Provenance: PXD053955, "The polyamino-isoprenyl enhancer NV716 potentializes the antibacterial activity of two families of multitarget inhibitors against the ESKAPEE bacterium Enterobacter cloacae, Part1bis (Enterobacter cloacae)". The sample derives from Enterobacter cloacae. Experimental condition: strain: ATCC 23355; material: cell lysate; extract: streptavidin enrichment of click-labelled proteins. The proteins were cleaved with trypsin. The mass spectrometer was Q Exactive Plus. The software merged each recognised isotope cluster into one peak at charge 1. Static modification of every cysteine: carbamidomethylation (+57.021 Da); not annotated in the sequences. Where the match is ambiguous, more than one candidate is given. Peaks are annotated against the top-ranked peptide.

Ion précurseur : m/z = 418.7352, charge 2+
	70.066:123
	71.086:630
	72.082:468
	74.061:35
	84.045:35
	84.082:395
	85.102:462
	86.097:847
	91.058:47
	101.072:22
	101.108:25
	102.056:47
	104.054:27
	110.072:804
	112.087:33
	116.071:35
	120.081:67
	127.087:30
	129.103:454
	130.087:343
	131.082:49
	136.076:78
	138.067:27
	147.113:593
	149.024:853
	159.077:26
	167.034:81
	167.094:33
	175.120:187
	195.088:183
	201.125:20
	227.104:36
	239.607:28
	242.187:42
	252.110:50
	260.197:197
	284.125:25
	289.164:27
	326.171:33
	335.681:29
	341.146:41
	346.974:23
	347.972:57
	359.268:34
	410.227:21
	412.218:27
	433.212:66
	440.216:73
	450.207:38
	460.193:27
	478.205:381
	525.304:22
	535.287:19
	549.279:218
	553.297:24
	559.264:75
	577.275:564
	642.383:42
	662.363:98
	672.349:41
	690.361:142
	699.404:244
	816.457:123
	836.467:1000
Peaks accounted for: 147.11: y1, 260.20: y2, 359.27: y3, 642.38: y6, 699.40: y7, 195.09: b2, 252.11: b3, 478.21: b5, 239.61: b5²⁺, 577.28: b6, 690.36: b7, 129.10: y1-H2O, 130.09: y1-NH3, 242.19: y2-H2O, 460.19: b5-H2O, 559.26: b6-H2O, 672.35: b7-H2O, 167.09: a2, 549.28: a6, 662.36: a7, 410.23: p-NH3²⁺, 836.47: p, 227.10: PE internal, 284.13: GPE internal, 326.17: PEV internal, 341.15: GGPE internal, 70.07: imm. P, 72.08: imm. V, 84.05: imm. E-H2O, 84.08: imm. K-NH3, 86.10: imm. L/I, 101.11: imm. K, 102.06: imm. E, 110.07: imm. H
Putative peptide: HGGPEVLK, probability 99%
Chemical formula: C37H61N11O11
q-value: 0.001